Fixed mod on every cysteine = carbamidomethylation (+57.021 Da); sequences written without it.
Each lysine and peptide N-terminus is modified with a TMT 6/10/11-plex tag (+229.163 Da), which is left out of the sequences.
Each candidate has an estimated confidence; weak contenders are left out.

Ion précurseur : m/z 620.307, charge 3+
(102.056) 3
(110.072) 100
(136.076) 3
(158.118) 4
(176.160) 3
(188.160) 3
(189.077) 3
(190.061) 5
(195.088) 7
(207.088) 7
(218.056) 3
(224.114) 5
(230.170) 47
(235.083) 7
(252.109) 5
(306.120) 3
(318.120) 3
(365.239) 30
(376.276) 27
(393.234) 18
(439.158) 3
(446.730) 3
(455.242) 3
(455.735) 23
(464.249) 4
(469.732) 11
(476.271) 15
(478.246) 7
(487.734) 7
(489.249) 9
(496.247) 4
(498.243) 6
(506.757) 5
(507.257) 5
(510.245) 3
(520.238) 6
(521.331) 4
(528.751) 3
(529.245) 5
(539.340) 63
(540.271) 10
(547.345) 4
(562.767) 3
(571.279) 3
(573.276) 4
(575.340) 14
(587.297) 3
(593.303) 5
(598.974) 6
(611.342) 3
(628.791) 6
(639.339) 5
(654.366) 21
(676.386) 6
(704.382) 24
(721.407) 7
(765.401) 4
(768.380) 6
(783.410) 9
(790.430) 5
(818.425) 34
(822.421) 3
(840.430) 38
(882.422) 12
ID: YM(ox)VENHGEDYK
Reliability: high
Close rivals: -
PTMs: oxidation on M2
Monoisotopic mass: 1857.8973 Da
Intensity explained: 75%
Cleavages seen: 10 of 10
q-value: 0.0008
Precursor neutral mass: 1857.899 Da
Order not fixed by the main ion series: none
Assignments:
102.056 → imm(E)
110.072 → imm(H)
136.076 → imm(Y)
195.088 → int. HG
224.114 → int. NH-CO
230.170 → intact tag
252.109 → int. NH
365.239 → a_1
376.276 → y_1
393.234 → b_1
439.158 → int. HGED
476.271 → b_2-CH4SO
489.249 → y_6 2+
510.245 → b_6 2+
521.331 → y_2-H2O
539.340 → y_2
540.271 → b_2
575.340 → b_3-CH4SO
598.974 → parent-CH4SO 3+
611.342 → a_3
639.339 → b_3
654.366 → y_3
704.382 → b_4-CH4SO
765.401 → y_4-H2O
768.380 → b_4
783.410 → y_4
818.425 → b_5-CH4SO
822.421 → y_5-H2O
840.430 → y_5
882.422 → b_5

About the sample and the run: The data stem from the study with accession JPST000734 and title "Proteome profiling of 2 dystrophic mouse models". Source species: Mus musculus. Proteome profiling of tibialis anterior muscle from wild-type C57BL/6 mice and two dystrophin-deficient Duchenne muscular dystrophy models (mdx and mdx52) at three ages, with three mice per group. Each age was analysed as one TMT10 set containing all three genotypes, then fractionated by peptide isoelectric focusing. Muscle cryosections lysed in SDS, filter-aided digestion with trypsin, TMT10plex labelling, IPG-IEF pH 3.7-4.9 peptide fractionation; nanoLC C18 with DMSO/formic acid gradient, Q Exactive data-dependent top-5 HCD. Proteolytic enzyme: trypsin. Peptides were fragmented with HCD and the spectra were recorded on Q Exactive.